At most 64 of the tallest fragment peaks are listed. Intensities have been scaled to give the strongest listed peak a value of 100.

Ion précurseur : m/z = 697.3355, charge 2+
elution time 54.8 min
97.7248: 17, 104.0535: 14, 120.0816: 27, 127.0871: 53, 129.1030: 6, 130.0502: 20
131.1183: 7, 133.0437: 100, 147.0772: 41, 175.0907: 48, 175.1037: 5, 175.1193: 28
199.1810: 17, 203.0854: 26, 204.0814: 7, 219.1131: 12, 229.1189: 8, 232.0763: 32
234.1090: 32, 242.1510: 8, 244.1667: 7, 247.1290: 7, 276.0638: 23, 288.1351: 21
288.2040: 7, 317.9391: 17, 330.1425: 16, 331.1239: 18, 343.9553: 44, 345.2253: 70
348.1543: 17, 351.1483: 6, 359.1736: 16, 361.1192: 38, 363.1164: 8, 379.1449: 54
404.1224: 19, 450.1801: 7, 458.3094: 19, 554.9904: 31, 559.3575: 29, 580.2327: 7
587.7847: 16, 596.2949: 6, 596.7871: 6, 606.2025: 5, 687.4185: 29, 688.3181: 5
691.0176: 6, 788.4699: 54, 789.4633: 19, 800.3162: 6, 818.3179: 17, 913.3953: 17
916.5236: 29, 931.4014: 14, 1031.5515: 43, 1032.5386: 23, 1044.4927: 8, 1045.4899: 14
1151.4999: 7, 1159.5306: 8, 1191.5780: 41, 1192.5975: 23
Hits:
1. AMC(cam)DQTQTIGIR (prob. 99%)
Mods: carbamidomethylation on C3
Molecular formula: C55H96N18O20S2
Error: +5.4 ppm
Bond coverage: 10 of 11
Order not shown by the fragments: A1-M2
Peak identities:
97.7248: 17 <none>, 104.0535: 14 <Imm-M>, 120.0816: 27 <none>, 127.0871: 53 <none>, 129.1030: 6 <none>, 130.0502: 20 <none>
131.1183: 7 <none>, 133.0437: 100 <Imm-C(cam)>, 147.0772: 41 <none>, 175.0907: 48 <a2>, 175.1037: 5 <none>, 175.1193: 28 <y1>
199.1810: 17 <none>, 203.0854: 26 <b2>, 204.0814: 7 <none>, 219.1131: 12 <none>, 229.1189: 8 <none>, 232.0763: 32 <none>
234.1090: 32 <none>, 242.1510: 8 <none>, 244.1667: 7 <none>, 247.1290: 7 <none>, 276.0638: 23 <none>, 288.1351: 21 <none>
288.2040: 7 <y2>, 317.9391: 17 <none>, 330.1425: 16 <none>, 331.1239: 18 <none>, 343.9553: 44 <none>, 345.2253: 70 <y3>
348.1543: 17 <none>, 351.1483: 6 <none>, 359.1736: 16 <none>, 361.1192: 38 <none>, 363.1164: 8 <b3>, 379.1449: 54 <none>
404.1224: 19 <int. C(cam)DQ>, 450.1801: 7 <none>, 458.3094: 19 <y4>, 554.9904: 31 <none>, 559.3575: 29 <y5>, 580.2327: 7 <none>
587.7847: 16 <y10-NH3 2+>, 596.2949: 6 <y10 2+>, 596.7871: 6 <none>, 606.2025: 5 <b5>, 687.4185: 29 <y6>, 688.3181: 5 <none>
691.0176: 6 <none>, 788.4699: 54 <y7>, 789.4633: 19 <none>, 800.3162: 6 <none>, 818.3179: 17 <none>, 913.3953: 17 <none>
916.5236: 29 <y8>, 931.4014: 14 <none>, 1031.5515: 43 <y9>, 1032.5386: 23 <none>, 1044.4927: 8 <none>, 1045.4899: 14 <none>
1151.4999: 7 <none>, 1159.5306: 8 <none>, 1191.5780: 41 <y10>, 1192.5975: 23 <none>

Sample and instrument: Species sampled: Nematostella vectensis. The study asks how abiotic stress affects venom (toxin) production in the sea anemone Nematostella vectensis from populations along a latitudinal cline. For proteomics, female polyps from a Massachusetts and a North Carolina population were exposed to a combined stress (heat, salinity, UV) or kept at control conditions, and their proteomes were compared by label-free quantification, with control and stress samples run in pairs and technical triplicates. Experimental condition: material: whole polyps (3 females pooled); strain: North Carolina population; treatment: control (20 °C, normal conditions). The proteins had been digested by trypsin. Spectra were acquired by HCD fragmentation; the instrument was Q Exactive.